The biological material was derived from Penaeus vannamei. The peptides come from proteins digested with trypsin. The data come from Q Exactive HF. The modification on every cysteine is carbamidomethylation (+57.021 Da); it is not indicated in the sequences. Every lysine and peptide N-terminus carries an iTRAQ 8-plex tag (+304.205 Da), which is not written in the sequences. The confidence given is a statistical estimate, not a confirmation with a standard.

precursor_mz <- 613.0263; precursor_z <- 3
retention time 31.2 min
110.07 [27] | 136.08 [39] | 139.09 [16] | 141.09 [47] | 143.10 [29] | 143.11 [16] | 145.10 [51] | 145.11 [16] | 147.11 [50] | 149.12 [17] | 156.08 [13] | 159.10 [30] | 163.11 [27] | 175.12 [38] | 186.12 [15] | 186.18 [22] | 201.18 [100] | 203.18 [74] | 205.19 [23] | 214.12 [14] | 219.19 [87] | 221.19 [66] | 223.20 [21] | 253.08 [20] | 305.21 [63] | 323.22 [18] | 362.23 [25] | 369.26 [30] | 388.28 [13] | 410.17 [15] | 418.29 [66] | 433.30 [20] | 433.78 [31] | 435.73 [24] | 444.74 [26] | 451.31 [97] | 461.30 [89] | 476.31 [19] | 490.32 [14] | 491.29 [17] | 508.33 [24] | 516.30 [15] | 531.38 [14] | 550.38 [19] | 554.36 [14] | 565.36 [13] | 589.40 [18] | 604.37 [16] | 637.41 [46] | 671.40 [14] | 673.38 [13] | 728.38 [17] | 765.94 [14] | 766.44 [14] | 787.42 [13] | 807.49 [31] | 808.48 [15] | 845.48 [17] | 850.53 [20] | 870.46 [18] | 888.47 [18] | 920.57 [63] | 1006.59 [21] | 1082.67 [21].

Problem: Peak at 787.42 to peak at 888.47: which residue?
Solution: That is a gap of 101.05, so it matches threonine (T) (residue mass 101.05).

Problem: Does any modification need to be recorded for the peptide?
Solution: No, none.

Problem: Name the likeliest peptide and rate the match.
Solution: GVPDNTVNVSVK
Confidence: firm, 99%

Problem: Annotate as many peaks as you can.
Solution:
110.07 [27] ? | 136.08 [39] ? | 139.09 [16] ? | 141.09 [47] ? | 143.10 [29] ? | 143.11 [16] ? | 145.10 [51] ? | 145.11 [16] ? | 147.11 [50] ? | 149.12 [17] ? | 156.08 [13] ? | 159.10 [30] ? | 163.11 [27] ? | 175.12 [38] ? | 186.12 [15] ? | 186.18 [22] ? | 201.18 [100] ? | 203.18 [74] ? | 205.19 [23] ? | 214.12 [14] ? | 219.19 [87] ? | 221.19 [66] ? | 223.20 [21] ? | 253.08 [20] ? | 305.21 [63] intact tag | 323.22 [18] ? | 362.23 [25] b1 | 369.26 [30] ? | 388.28 [13] ? | 410.17 [15] ? | 418.29 [66] ? | 433.30 [20] a2 | 433.78 [31] ? | 435.73 [24] ? | 444.74 [26] ? | 451.31 [97] y1 | 461.30 [89] b2 | 476.31 [19] ? | 490.32 [14] ? | 491.29 [17] ? | 508.33 [24] ? | 516.30 [15] ? | 531.38 [14] ? | 550.38 [19] y2 | 554.36 [14] ? | 565.36 [13] ? | 589.40 [18] ? | 604.37 [16] ? | 637.41 [46] y3 | 671.40 [14] ? | 673.38 [13] b4 | 728.38 [17] ? | 765.94 [14] ? | 766.44 [14] ? | 787.42 [13] b5 | 807.49 [31] ? | 808.48 [15] ? | 845.48 [17] ? | 850.53 [20] y5 | 870.46 [18] b6-H2O | 888.47 [18] b6 | 920.57 [63] ? | 1006.59 [21] ? | 1082.67 [21] ?.